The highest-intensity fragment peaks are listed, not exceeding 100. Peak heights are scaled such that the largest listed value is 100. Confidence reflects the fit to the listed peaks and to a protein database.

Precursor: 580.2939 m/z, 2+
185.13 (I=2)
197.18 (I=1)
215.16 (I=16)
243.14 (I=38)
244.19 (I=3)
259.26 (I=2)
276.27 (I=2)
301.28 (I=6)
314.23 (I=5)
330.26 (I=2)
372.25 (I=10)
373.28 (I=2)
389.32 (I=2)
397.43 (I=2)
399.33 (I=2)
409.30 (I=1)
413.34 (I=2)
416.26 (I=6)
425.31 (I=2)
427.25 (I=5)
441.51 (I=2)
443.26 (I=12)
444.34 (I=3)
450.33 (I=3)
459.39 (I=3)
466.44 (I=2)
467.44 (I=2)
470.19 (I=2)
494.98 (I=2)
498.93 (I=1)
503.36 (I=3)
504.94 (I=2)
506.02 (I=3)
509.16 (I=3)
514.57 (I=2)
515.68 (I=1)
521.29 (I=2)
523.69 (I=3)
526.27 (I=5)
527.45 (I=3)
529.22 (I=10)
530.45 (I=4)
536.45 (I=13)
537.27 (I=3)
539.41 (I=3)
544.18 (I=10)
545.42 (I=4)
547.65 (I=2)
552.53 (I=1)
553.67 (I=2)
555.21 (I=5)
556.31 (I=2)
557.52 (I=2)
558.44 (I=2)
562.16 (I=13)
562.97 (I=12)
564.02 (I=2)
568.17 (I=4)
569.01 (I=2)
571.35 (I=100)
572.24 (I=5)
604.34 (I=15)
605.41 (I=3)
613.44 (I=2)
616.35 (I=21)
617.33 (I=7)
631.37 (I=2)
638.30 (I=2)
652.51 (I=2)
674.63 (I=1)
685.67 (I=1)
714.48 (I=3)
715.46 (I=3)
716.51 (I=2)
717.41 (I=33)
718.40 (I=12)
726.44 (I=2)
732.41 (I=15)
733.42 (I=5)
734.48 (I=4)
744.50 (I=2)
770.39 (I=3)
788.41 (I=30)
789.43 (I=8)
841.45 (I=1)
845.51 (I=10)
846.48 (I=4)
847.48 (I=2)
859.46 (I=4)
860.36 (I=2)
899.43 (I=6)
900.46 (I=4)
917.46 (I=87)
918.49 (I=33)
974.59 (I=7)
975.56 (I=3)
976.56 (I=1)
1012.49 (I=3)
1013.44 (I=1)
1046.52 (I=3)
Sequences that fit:
* LEEATSLDGPK, 0.99
Monoisotopic mass: 1158.5768 Da
Bonds covered: 9 of 10
Peak identities:
- y(2), 244.19
- y(3), 301.28
- y(4), 416.26
- y(5), 529.22
- y(6), 616.35
- y(7), 717.41
- y(8), 788.41
- y(9), 917.46
- y(10), 1046.52
- b(2), 243.14
- b(3), 372.25
- b(4), 443.26
- b(5), 544.18
- b(6), 631.37
- b(8), 859.46
- y(8)-H2O, 770.39
- b(5)-H2O, 526.27
- a(2), 215.16
- precursor-H2O 2+, 571.35
- b(3) 13C, 373.28
- b(4) 13C, 444.34
- y(6) 13C, 617.33
- y(7) 13C, 718.40
- y(8) 13C, 789.43
- b(8) 13C, 860.36
- y(9) 13C, 918.49

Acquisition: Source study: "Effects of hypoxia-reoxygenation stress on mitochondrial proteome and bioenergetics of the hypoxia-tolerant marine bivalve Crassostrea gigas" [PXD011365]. Sample from Magallana gigas. Sample conditions: material: gill mitochondria; extract: phosphoprotein-enriched mitochondrial proteins. The proteins were cleaved with trypsin. Fragment tolerance: 0.5 m/z.